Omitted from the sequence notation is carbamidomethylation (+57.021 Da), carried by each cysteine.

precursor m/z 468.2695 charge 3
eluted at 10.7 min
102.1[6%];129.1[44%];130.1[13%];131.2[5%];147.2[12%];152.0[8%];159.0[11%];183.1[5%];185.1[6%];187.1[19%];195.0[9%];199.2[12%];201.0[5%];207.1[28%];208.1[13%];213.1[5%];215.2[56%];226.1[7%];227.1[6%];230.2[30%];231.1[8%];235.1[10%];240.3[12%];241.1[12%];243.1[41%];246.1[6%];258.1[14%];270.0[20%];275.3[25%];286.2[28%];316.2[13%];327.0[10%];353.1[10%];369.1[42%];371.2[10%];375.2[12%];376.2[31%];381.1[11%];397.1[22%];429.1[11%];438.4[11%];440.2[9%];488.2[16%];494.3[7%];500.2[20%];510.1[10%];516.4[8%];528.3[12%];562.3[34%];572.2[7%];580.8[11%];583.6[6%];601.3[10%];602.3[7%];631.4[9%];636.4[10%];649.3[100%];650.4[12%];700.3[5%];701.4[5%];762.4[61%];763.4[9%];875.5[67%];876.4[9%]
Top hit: LEEGVLLSWTKK
Match confidence: very high
Bond coverage: 10 of 11 | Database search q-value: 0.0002 | Observed mass: 1401.787 Da
Fragment annotation: 147.2 y1 | 275.3 y2 | 376.2 y3 | 562.3 y4 | 649.3 y5 | 762.4 y6 | 875.5 y7 | 438.4 y7^2 | 488.2 y8^2 | 516.4 y9^2 | 580.8 y10^2 | 243.1 b2 | 429.1 b4 | 528.3 b5 | 129.1 y1-H2O | 258.1 y2-NH3 | 215.2 a2 | 500.2 a5 | 159.0 imm. W | 650.4 y5 isotope | 763.4 y6 isotope | 876.4 y7 isotope

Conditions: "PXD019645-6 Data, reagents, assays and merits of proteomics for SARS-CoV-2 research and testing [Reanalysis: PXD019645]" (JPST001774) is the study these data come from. Proteins were cut into peptides with trypsin. Instrument: Orbitrap Fusion Lumos. MS2 resolution: low (0.5 m/z tolerance).